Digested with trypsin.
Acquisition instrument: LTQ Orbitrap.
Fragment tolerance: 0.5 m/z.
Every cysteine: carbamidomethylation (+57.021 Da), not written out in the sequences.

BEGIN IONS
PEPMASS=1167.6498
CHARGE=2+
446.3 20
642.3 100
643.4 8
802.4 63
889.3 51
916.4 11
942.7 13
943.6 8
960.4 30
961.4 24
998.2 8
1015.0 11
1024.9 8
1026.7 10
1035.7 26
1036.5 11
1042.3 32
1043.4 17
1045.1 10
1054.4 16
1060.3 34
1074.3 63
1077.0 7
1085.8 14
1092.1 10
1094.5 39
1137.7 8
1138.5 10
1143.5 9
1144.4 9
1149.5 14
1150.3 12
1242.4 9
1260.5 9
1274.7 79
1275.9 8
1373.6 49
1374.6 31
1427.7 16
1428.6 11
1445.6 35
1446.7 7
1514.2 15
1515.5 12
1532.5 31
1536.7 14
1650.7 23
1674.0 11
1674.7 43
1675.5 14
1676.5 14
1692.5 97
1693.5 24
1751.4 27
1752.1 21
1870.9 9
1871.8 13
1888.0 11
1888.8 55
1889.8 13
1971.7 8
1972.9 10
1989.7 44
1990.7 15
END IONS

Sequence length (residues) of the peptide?
22 amino acid residues.

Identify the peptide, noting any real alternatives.
ILLGSVTNYVLSNASCPVTVVK
Probability: 0.99
Next best: nothing close

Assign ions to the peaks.
y4 at 446.3, y6 at 642.3, y6 isotope at 643.4, y7 at 802.4, y8 at 889.3, y9 at 960.4, y19++ at 998.2, b10-H2O at 1042.3, y20++ at 1054.4, b10 at 1060.3, y10 at 1074.3, y11-H2O at 1143.5, y11-NH3 at 1144.4, b12 at 1260.5, y12 at 1274.7, y12 isotope at 1275.9, y13 at 1373.6, b14-H2O at 1427.7, b14 at 1445.6, b14 isotope at 1446.7, b15-NH3 at 1515.5, b15 at 1532.5, y14 at 1536.7, y15 at 1650.7, b16-H2O at 1674.7, b16 at 1692.5, b16 isotope at 1693.5, b18-H2O at 1870.9, b18-NH3 at 1871.8, b18 at 1888.8, b18 isotope at 1889.8, b19-H2O at 1971.7, b19 at 1989.7, b19 isotope at 1990.7

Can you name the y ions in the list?
y4, y6, y7, y8, y9, y10, y12, y13, y14, y15, y19 and y20.